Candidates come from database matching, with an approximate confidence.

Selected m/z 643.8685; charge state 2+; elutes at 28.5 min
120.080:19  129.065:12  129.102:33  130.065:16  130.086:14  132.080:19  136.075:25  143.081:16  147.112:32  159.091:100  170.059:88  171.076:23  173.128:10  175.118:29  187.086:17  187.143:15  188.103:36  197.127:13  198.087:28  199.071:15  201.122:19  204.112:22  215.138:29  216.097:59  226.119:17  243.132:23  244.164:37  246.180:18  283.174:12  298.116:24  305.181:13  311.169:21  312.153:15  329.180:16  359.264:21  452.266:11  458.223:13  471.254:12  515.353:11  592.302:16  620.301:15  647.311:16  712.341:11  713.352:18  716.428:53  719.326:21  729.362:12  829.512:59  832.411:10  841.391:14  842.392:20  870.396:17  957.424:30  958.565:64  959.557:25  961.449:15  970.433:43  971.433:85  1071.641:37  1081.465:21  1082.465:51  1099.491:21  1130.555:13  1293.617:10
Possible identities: {"NTLELSNGVIVK": 0.99}
Formula: C56H99N15O19; Calculated monoisotopic mass: 1285.7242 Da; Error: -1.3 ppm; Share of listed intensity explained: 29%; Residues the ladder does not order: N1-T2, S6-N7, G8-V9
Interpreted peaks: 129.10 y1-H2O; 130.09 y1-NH3; 147.11 y1; 188.10 a2; 198.09 b2-H2O; 199.07 b2-NH3; 216.10 b2; 246.18 y2; 311.17 b3-H2O; 312.15 b3-NH3; 329.18 b3; 359.26 y3; 458.22 b4; 515.35 y5; 716.43 y7; 829.51 y8; 1071.64 y10

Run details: Material from Homo sapiens was analysed. Sample conditions: material: serum; clinical group: HLA-conferred type 1 diabetes risk; time: time of delivery. Protease used: trypsin. Measured on Q Exactive HF (HCD).